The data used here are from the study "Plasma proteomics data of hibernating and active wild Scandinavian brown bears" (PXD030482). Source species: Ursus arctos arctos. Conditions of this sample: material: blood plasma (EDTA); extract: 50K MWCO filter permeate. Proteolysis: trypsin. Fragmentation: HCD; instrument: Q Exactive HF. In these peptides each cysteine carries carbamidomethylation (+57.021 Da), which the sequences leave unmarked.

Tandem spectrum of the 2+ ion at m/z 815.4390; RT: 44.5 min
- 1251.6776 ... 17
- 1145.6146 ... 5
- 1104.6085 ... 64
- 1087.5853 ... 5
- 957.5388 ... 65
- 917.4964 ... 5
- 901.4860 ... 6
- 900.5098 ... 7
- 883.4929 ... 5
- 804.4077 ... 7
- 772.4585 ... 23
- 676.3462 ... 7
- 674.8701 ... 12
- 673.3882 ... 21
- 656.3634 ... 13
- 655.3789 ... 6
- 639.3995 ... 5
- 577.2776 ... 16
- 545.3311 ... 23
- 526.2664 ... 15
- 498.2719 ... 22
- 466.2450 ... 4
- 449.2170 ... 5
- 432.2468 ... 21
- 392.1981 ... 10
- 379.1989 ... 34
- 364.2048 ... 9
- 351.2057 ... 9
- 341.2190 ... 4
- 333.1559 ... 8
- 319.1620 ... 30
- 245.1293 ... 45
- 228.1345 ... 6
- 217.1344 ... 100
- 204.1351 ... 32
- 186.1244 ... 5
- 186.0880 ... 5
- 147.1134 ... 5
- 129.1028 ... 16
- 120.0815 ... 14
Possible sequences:
  (-17.03)-QGIPFFGQVQLLDGK [0.99]
Chemical formula: C77H116N18O21
Theoretical neutral mass: 1628.8562 Da
Explained intensity: 94%
Bonds covered: 12 of 14
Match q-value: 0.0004
Observed mass: 1628.863 Da
Order not shown by the fragments: Q1-I3
Fragment ions: 147.1134 -> y1 | 204.1351 -> y2 | 319.1620 -> y3 | 432.2468 -> y4 | 545.3311 -> y5 | 673.3882 -> y6 | 772.4585 -> y7 | 900.5098 -> y8 | 957.5388 -> y9 | 1104.6085 -> y10 | 1251.6776 -> y11 | 674.8701 -> y12(2+) | 379.1989 -> b4 | 526.2664 -> b5 | 129.1028 -> y1-18 | 186.1244 -> y2-18 | 655.3789 -> y6-18 | 656.3634 -> y6-17 | 883.4929 -> y8-17 | 1087.5853 -> y10-17 | 351.2057 -> a4 | 498.2719 -> a5 | 186.0880 -> internal GQ | 217.1344 -> internal PF-28 | 228.1345 -> internal QV | 245.1293 -> internal PF | 333.1559 -> internal FGQ | 341.2190 -> internal VQL | 392.1981 -> internal PFF | 449.2170 -> internal PFFG | 577.2776 -> internal PFFGQ | 676.3462 -> internal PFFGQV | 120.0815 -> F immonium